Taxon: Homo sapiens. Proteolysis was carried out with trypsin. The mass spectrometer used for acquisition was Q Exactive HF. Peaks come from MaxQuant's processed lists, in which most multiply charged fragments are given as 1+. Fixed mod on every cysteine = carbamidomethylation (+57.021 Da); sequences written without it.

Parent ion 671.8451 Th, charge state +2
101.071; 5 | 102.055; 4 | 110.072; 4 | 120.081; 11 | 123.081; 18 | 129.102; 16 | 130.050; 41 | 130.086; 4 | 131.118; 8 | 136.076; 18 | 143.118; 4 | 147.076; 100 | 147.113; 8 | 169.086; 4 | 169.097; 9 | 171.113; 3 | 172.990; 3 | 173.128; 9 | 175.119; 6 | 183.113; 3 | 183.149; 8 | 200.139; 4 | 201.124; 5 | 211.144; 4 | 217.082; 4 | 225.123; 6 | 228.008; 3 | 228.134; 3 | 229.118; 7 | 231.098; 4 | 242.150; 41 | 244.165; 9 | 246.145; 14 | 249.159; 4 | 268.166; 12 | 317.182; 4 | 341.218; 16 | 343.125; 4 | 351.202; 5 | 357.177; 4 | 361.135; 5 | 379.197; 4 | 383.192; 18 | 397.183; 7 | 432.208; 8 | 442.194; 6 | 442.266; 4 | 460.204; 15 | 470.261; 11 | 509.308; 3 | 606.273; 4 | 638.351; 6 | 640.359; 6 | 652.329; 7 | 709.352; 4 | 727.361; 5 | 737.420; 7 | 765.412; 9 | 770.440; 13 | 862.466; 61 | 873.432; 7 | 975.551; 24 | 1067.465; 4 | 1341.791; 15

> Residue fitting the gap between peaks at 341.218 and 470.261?
Taking the difference yields 129.043, in agreement with glutamate (E), residue mass 129.043.

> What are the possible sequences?
LQVEPAVDTSGVQ
P(correct): 0.99

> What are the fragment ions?
147.076 (y1), 242.150 (b2), 130.050 (y1-NH3), 383.192 (PAVD internal), 341.218 (b3), 246.145 (y2), 268.166 (PAV internal), 470.261 (b4), 737.420 (b7), 229.118 (y2-NH3), 873.432 (y9), 225.123 (b2-NH3), 638.351 (b6), 101.071 (imm Q), 361.135 (DTSG internal), 606.273 (y6), 357.177 (QVE internal), 442.266 (a4), 102.055 (imm E), 228.134 (y2-H2O)

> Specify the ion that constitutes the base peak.
The signal at m/z 147.076 is annotated y1: the last residue (Q), charge 1+.

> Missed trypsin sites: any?
No.

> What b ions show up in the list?
b2, b3, b4, b6 and b7.

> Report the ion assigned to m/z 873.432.
The m/z 873.432 peak is y9, meaning the last 9 residues (PAVDTSGVQ), charge 1+.